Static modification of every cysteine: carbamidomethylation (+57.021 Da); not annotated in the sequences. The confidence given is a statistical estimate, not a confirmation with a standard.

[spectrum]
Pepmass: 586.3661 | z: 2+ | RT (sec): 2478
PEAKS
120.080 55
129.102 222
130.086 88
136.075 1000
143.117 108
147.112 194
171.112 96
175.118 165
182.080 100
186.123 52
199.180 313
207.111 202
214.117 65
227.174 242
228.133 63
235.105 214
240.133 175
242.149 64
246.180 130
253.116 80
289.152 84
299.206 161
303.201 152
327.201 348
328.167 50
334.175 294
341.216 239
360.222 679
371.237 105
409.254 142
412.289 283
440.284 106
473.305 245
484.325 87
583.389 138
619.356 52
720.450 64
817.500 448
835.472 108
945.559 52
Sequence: ILQPHVIPVR (prob. 0.99)
Modified residues: none
Elemental formula: C55H94N16O12
Monoisotopic mass: 1170.7237 Da
Intensity explained: 24%
Cleavages seen: 7 of 9
Protein match: Intermembrane lipid transfer protein VPS13A (Vps13a, Q5H8C4)
Protein positions: 2606-2615
Organism: Mus musculus
Assigned peaks: 175.12 [y1] | 199.18 [a2] | 227.17 [b2] | 371.24 [y3] | 409.25 [y7 2+] | 484.33 [y4] | 583.39 [y5] | 720.45 [y6] | 817.50 [y7] | 945.56 [y8]

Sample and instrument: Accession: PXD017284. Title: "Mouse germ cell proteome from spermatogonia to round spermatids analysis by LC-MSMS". Taxon: Mus musculus. Digestion enzyme: trypsin. The spectra come from Q Exactive HF, and fragmentation was by HCD.